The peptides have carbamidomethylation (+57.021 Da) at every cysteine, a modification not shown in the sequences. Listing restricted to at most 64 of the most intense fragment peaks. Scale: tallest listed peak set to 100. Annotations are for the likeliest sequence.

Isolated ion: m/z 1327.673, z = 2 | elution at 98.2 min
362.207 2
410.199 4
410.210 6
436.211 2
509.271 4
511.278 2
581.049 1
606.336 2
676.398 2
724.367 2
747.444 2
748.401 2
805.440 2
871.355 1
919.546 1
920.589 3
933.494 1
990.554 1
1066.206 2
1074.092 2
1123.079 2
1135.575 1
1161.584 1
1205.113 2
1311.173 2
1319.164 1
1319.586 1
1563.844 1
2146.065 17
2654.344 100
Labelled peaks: 410.210 b3, 509.271 b4, 606.336 b5, 676.398 y6, 747.444 y7, 748.401 b7, 805.440 b8, 933.494 b10, 990.554 y10, 1123.079 y24^2, 1319.164 parent-17^2, 2146.065 y23, 2654.344 parent
Ranked matches:
  VFYVPAAGGAAEAMETVAATATSTVLR (0.90)
Elemental formula: C117H188N30O38S
Share of listed intensity explained: 83%
Neutral mass: 2653.331 Da
Order taken from the database: V1-Y3, G9-A10, A11-V17, A18-T20, T22-R27

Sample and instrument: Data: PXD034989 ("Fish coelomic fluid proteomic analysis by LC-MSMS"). The proteins were cleaved with trypsin. Mass spectrometer used: timsTOF Pro.